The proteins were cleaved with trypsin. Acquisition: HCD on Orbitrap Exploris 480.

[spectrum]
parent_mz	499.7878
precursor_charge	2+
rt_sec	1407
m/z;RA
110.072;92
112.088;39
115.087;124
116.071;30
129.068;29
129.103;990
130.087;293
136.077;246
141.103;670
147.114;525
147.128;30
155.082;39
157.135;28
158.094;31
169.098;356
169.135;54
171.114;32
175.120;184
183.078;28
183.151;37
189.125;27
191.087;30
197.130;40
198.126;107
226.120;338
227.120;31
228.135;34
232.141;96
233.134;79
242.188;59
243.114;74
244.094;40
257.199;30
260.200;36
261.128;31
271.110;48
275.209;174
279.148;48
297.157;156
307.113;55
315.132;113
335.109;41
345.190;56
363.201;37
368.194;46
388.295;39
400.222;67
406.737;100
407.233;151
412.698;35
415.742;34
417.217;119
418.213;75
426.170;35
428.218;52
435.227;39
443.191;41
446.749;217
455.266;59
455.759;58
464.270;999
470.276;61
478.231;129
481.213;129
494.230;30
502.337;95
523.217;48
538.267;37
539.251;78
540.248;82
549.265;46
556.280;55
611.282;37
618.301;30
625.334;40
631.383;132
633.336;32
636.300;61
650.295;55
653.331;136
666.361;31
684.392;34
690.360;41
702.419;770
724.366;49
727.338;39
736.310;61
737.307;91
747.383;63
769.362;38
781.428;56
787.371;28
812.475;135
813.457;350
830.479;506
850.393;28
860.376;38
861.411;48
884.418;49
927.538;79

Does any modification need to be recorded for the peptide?
None.

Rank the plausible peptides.
APQAENLKK [almost certain, 99%]

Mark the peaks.
  129.103 y1-H2O
  130.087 y1-NH3
  141.103 a2
  147.114 y1
  169.098 b2
  198.126 internal PQ-CO
  226.120 internal PQ
  228.135 internal NL
  242.188 internal LK
  244.094 internal EN
  257.199 y2-H2O
  275.209 y2
  279.148 b3-H2O
  297.157 b3
  315.132 internal AEN
  368.194 b4
  388.295 y3
  406.737 y7-H2O++
  407.233 y7-NH3++
  415.742 y7++
  428.218 internal AENL
  443.191 internal QAEN
  455.266 y8-H2O++
  455.759 y8-NH3++
  464.270 y8++
  502.337 y4
  540.248 internal PQAEN
  611.282 b6
  631.383 y5
  653.331 internal PQAENL
  702.419 y6
  724.366 b7
  812.475 y7-H2O
  813.457 y7-NH3
  830.479 y7
  927.538 y8